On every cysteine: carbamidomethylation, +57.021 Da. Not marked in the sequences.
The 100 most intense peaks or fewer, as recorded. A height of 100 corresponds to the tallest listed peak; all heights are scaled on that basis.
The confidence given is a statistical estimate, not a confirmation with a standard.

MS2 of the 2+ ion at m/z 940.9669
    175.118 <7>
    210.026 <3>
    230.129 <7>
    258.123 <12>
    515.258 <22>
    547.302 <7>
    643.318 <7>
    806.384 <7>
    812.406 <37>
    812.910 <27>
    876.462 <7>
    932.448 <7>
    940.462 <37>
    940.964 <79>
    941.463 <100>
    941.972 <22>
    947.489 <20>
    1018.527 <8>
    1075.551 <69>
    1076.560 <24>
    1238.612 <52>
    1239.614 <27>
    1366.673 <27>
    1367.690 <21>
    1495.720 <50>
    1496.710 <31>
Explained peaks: 175.12 (y1), 547.30 (y4), 876.46 (y7), 947.49 (y8), 1018.53 (y9), 1075.55 (y10), 1238.61 (y11), 1366.67 (y12), 1495.72 (y13), 812.41 (y14(2+)), 258.12 (b2), 515.26 (b4), 643.32 (b5), 806.38 (b6), 230.13 (a2), 932.45 (prec-NH3(2+)), 940.96 (prec(2+)), 812.91 (y14(2+) 13C), 941.46 (prec(2+) 13C), 941.97 (prec(2+) 13C2), 1076.56 (y10 13C), 1239.61 (y11 13C)
Top hit: AWKEQYGAATVESWVR (confidence 0.98)
Formula: C86H125N23O25
Calculated mass: 1879.9217 Da
Precursor error: -1.3 ppm
Cleavages seen: 10 of 15
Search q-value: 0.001
Protein: H-NS family protein MvaT (PP_3765, Q88GF9)
Location: 104-119

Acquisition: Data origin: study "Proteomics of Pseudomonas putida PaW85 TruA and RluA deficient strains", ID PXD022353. Derived from Pseudomonas putida KT2440. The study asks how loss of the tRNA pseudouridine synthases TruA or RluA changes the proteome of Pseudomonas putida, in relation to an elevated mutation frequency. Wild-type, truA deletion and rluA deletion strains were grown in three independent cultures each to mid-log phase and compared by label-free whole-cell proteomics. Sample conditions: strain: PaW85 (KT2440 isogenic); material: whole cells; genotype: wild type; medium: M9 glucose + casamino acids; time: mid-log phase. Proteins were cut into peptides with trypsin. Instrument used: LTQ Orbitrap XL.